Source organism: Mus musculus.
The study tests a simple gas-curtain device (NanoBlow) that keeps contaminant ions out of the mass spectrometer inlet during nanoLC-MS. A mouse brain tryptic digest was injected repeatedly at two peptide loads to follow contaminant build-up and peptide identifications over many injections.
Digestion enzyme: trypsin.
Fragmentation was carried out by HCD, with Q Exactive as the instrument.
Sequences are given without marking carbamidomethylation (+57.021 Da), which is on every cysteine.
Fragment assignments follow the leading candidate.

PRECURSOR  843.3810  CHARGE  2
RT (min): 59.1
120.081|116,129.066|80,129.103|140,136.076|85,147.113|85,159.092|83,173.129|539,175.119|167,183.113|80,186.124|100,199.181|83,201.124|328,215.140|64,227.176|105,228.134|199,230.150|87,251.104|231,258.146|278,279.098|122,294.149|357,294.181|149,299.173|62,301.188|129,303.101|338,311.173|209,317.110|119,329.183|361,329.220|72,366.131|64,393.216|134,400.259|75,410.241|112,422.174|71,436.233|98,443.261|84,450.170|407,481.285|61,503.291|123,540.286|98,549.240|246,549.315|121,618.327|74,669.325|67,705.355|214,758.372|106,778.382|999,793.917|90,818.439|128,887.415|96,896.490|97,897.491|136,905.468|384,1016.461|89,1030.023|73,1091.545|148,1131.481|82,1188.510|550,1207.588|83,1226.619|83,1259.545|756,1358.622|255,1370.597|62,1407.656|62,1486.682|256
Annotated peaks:
mz,ion
175.12,y1
503.29,y4
618.33,y5
705.36,y6
818.44,y7
905.47,y8
1091.55,y9
1407.66,y12
279.10,b2
366.13,b3
251.10,a2
136.08,imm(Y)
159.09,imm(W)
Peptide candidates:
#1 DYSNDWSLSDTVQR (prob. 0.99)
Calculated mass: 1684.7329 Da; Share of listed intensity explained: 17%; Bonds covered: 9 of 13; Source protein: Spermatogenesis-defective protein 39 homolog (Vipas39, Q8BGQ1); Precursor neutral mass: 1684.747 Da